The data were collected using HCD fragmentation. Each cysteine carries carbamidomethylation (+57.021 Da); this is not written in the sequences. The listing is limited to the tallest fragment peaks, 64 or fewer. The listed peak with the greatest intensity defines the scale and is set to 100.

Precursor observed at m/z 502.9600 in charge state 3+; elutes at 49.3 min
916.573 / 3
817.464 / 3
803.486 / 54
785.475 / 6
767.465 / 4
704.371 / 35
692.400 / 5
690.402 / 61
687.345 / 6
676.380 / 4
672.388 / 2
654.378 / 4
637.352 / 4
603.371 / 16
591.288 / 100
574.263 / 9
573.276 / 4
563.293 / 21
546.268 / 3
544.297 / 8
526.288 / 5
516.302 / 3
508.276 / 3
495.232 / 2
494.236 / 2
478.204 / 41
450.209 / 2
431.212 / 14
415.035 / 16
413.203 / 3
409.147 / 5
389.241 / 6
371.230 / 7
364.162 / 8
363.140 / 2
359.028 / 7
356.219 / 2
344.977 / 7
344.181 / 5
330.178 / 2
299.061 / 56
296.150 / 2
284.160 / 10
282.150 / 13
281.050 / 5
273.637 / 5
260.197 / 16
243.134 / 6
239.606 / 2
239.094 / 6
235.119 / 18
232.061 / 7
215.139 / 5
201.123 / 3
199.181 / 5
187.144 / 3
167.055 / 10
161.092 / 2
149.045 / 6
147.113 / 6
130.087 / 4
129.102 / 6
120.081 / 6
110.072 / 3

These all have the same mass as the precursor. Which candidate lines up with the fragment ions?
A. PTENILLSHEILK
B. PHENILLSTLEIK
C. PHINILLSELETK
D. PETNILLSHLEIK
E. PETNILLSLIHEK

Result: B, PHENILLSTLEIK. Per candidate, the matched b and y ions number 3 for A, 15 for B, 2 for C, 3 for D and 2 for E.

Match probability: 90%
Peak assignments:
110.072,imm. H
129.102,y1-H2O
130.087,y1-NH3
147.113,y1
187.144,TL-CO internal
201.123,LS internal
215.139,TL internal
235.119,b2
239.606,b4^2
243.134,LE internal
260.197,y2
296.150,b5^2
344.181,TLE internal
356.219,LEI internal
364.162,b3
371.230,y3-H2O
389.241,y3
431.212,STLE internal
450.209,a4
478.204,b4
494.236,HENI internal
563.293,a5
573.276,b5-H2O
574.263,b5-NH3
591.288,b5
603.371,y5
672.388,y6-H2O
676.380,a6
687.345,b6-NH3
690.402,y6
704.371,b6
785.475,y7-H2O
803.486,y7
817.464,b7
916.573,y8